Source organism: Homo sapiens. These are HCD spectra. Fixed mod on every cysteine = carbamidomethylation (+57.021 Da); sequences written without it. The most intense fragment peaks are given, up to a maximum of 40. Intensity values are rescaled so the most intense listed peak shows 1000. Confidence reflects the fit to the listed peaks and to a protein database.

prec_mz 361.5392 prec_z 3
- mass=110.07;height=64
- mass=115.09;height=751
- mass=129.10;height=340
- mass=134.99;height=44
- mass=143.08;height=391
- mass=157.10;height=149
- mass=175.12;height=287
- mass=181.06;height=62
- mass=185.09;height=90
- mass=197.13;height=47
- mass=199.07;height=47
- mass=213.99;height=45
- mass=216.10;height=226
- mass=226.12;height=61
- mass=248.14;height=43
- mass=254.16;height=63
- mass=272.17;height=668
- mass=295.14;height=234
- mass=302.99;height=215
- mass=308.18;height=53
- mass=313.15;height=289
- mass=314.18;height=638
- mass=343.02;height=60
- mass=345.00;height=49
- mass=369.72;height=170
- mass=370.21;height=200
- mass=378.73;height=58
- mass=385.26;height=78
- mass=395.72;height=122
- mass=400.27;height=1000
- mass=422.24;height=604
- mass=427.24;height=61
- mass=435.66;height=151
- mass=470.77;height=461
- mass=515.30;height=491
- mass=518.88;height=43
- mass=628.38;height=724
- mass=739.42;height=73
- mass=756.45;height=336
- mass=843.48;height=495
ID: AAPSQLDKPR
Assignment confidence: 0.99
Alternative assignments: none
Formula: C46H79N15O15; Theoretical neutral mass: 1081.5880 Da; Share of listed intensity explained: 84%; Backbone bonds with an ion: 8 of 9; Neutral mass: 1081.596 Da
Explained peaks:
115.09  a2
143.08  b2
157.10  PS-CO internal
175.12  y1
185.09  PS internal
216.10  SQ internal
254.16  y2-H2O
272.17  y2
295.14  PSQ-H2O internal
313.15  PSQ internal
314.18  y8^3+
369.72  y6-H2O^2+
370.21  y6-NH3^2+
378.73  y6^2+
400.27  y3
422.24  y7^2+
470.77  y8^2+
515.30  y4
628.38  y5
739.42  y6-NH3
756.45  y6
843.48  y7